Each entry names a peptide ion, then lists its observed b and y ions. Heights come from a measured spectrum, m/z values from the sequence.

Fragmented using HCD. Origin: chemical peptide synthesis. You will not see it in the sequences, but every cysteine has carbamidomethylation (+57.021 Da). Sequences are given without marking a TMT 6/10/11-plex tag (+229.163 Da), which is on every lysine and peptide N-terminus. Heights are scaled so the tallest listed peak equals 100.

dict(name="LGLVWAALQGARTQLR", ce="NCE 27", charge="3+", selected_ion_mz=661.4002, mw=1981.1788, mzs=np.array([175.119, 288.203, 343.254, 400.276, 401.238, 465.267, 513.360, 517.309, 557.328, 592.847, 612.428, 685.886, 733.446, 735.420, 791.962, 798.508, 801.469, 820.473, 847.999, 869.545, 904.541, 940.582, 1053.666]), intensities=np.array([76, 6, 34, 11, 9, 4, 25, 16, 4, 5, 56, 28, 26, 30, 14, 33, 15, 100, 54, 34, 85, 68, 15]), ion=["y1", "y2", "b1", "b2", "y7^2+", "y8^2+", "b3", "y4", "y10^2+", "y11^2+", "b4", "y12^2+", "b12^2+", "y13^2+", "y14^2+", "b5", "y7", "y15^2+", "b14^2+", "b6", "b15^2+", "b7", "b8"])

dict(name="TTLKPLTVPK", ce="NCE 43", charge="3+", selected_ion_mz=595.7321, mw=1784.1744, mzs=np.array([237.168, 331.218, 376.276, 432.266, 451.807, 473.328, 500.334, 545.350, 556.876, 572.397, 607.400, 620.923, 656.934, 673.445, 677.465, 727.989, 786.529, 883.581, 902.608, 1213.792]), intensities=np.array([1, 11, 13, 14, 27, 100, 3, 12, 12, 11, 16, 5, 4, 8, 1, 1, 2, 12, 5, 1]), ion=["y2^2+", "b1", "y1", "b2", "b4^2+", "y2", "b5^2+", "b3", "b6^2+", "y3", "b7^2+", "y7^2+", "b8^2+", "y4", "y8^2+", "y9^2+", "y5", "y6", "b4", "b7"])

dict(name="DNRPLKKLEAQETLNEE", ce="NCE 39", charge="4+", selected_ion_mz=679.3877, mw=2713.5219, mzs=np.array([148.060, 277.103, 308.174, 345.197, 391.146, 459.240, 514.003, 551.697, 591.872, 594.712, 615.341, 618.391, 661.077, 704.091, 737.774, 775.468, 813.483, 891.564, 991.112, 1055.633, 1106.157]), intensities=np.array([46, 5, 16, 100, 3, 4, 3, 3, 2, 32, 7, 14, 40, 62, 23, 5, 15, 7, 5, 3, 2]), ion=["y1", "y2", "b3^2+", "b1", "y3", "b2", "b7^3+", "b8^3+", "b6^2+", "b9^3+", "b3", "b10^3+", "b11^3+", "b12^3+", "b13^3+", "b14^3+", "b15^3+", "b9^2+", "b11^2+", "b12^2+", "b13^2+"])